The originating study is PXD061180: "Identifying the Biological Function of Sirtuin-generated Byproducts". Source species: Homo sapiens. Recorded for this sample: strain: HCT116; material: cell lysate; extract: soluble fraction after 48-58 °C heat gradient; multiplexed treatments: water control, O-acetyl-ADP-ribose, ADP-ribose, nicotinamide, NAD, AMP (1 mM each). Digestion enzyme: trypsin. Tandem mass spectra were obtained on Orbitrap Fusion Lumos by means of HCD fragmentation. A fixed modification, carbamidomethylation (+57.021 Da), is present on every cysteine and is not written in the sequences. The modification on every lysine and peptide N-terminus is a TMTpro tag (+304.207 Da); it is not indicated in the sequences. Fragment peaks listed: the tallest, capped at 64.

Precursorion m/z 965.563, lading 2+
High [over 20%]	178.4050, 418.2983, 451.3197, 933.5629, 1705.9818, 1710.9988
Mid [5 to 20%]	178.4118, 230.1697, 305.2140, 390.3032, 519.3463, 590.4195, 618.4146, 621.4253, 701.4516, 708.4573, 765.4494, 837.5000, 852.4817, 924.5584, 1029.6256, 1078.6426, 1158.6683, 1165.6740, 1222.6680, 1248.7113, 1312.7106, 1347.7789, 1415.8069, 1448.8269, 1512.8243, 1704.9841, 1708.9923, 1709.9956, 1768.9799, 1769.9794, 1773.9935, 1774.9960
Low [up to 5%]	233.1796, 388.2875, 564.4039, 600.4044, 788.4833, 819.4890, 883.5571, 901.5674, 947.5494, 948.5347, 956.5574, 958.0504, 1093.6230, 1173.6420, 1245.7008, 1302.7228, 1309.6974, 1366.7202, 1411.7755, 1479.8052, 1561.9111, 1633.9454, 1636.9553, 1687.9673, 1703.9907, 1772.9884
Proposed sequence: LTVM(+15.99)SLQESGLK
Match probability: 99%
Formula: C72[13C]14H150N16[15N]4O26S
Monoisotopic mass: 1929.1102 Da
Explained intensity: 67%
Bonds covered: 10 of 11
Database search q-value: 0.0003
Protein: Filamin-B (FLNB, O75369)
Position in protein: 2290-2301
Protein's organism: Homo sapiens
Neutral mass: 1929.111 Da
Order not shown by the fragments: L6-Q7
Fragment assignments: 305.2140 -> tag ion | 390.3032 -> a1 | 418.2983 -> b1 | 451.3197 -> y1 | 519.3463 -> b2 | 564.4039 -> y2 | 590.4195 -> a3 | 600.4044 -> b3-H2O | 618.4146 -> b3 | 621.4253 -> y3 | 701.4516 -> b4-CH4SO | 708.4573 -> y4 | 765.4494 -> b4 | 788.4833 -> b5-CH4SO | 819.4890 -> y5-H2O | 837.5000 -> y5 | 852.4817 -> b5 | 901.5674 -> b6-CH4SO | 933.5629 -> p-CH4SO²⁺ | 947.5494 -> b6-H2O | 948.5347 -> y6-NH3 | 956.5574 -> p-H2O²⁺ | 1029.6256 -> b7-CH4SO | 1078.6426 -> y7 | 1093.6230 -> b7 | 1158.6683 -> b8-CH4SO | 1165.6740 -> y8 | 1222.6680 -> b8 | 1245.7008 -> b9-CH4SO | 1248.7113 -> y9-CH4SO | 1302.7228 -> b10-CH4SO | 1309.6974 -> b9 | 1312.7106 -> y9 | 1347.7789 -> y10-CH4SO | 1366.7202 -> b10 | 1411.7755 -> y10 | 1415.8069 -> b11-CH4SO | 1448.8269 -> y11-CH4SO | 1479.8052 -> b11 | 1512.8243 -> y11